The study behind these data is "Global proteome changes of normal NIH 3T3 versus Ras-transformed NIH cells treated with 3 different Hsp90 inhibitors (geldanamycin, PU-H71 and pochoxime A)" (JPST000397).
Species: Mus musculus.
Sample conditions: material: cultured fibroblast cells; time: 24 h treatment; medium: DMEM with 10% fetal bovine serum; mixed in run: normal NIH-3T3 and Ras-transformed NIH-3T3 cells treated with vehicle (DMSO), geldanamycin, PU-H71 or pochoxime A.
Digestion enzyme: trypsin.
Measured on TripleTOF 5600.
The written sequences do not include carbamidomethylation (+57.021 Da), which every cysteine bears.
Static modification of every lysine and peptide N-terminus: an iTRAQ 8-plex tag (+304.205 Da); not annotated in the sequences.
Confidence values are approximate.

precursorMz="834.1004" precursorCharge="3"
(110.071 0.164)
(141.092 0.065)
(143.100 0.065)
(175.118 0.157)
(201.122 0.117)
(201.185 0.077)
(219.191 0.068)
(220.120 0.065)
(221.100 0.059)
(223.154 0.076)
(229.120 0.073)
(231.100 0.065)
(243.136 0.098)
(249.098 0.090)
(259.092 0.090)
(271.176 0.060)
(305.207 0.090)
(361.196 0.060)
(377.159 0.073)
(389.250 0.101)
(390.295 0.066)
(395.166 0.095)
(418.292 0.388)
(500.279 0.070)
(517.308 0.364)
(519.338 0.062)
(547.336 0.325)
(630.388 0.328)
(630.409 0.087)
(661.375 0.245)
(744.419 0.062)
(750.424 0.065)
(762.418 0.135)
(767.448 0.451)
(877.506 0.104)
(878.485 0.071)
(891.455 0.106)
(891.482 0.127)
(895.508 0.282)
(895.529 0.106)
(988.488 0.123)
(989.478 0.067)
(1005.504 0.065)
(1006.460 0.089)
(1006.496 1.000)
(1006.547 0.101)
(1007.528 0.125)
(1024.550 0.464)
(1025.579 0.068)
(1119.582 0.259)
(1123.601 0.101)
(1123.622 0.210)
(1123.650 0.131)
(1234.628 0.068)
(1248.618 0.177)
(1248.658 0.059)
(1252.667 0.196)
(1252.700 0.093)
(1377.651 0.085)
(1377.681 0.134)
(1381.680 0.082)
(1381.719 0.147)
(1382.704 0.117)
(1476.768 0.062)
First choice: LENTEDIEEVEQHIQTIR
Est. probability: 99%
Alternatives: nothing close
Mods: only the fixed ones | Molecular formula: C99[13C]7H174N29[15N]O39 | Mass error: +1.4 ppm | Matched intensity: 76% | Bond coverage: 16 of 17 | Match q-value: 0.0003 | Protein match: Lysosomal cobalamin transport escort protein LMBD1 (Lmbrd1, Q8K0B2) | Order not fixed by the main ion series: T16-I17
Annotation:
(110.071 0.164) = imm(H)
(141.092 0.065) = unassigned
(143.100 0.065) = unassigned
(175.118 0.157) = y1
(201.122 0.117) = unassigned
(201.185 0.077) = unassigned
(219.191 0.068) = unassigned
(220.120 0.065) = unassigned
(221.100 0.059) = unassigned
(223.154 0.076) = unassigned
(229.120 0.073) = unassigned
(231.100 0.065) = unassigned
(243.136 0.098) = int. IE
(249.098 0.090) = unassigned
(259.092 0.090) = int. EE
(271.176 0.060) = y2-NH3
(305.207 0.090) = unassigned
(361.196 0.060) = unassigned
(377.159 0.073) = int. EQH-H2O
(389.250 0.101) = y3
(390.295 0.066) = a1
(395.166 0.095) = int. EQH
(418.292 0.388) = b1
(500.279 0.070) = y4-NH3
(517.308 0.364) = y4
(519.338 0.062) = a2
(547.336 0.325) = b2
(630.388 0.328) = y5
(630.409 0.087) = unassigned
(661.375 0.245) = b3
(744.419 0.062) = b4-H2O
(750.424 0.065) = y6-NH3
(762.418 0.135) = b4
(767.448 0.451) = y6
(877.506 0.104) = y7-H2O
(878.485 0.071) = y7-NH3
(891.455 0.106) = unassigned
(891.482 0.127) = b5
(895.508 0.282) = y7
(895.529 0.106) = unassigned
(988.488 0.123) = b6-H2O
(989.478 0.067) = b6-NH3
(1005.504 0.065) = unassigned
(1006.460 0.089) = unassigned
(1006.496 1.000) = b6
(1006.547 0.101) = y8-H2O
(1007.528 0.125) = y8-NH3
(1024.550 0.464) = y8
(1025.579 0.068) = unassigned
(1119.582 0.259) = b7
(1123.601 0.101) = unassigned
(1123.622 0.210) = y9
(1123.650 0.131) = unassigned
(1234.628 0.068) = unassigned
(1248.618 0.177) = b8
(1248.658 0.059) = unassigned
(1252.667 0.196) = y10
(1252.700 0.093) = unassigned
(1377.651 0.085) = unassigned
(1377.681 0.134) = b9
(1381.680 0.082) = unassigned
(1381.719 0.147) = y11
(1382.704 0.117) = unassigned
(1476.768 0.062) = y12-H2O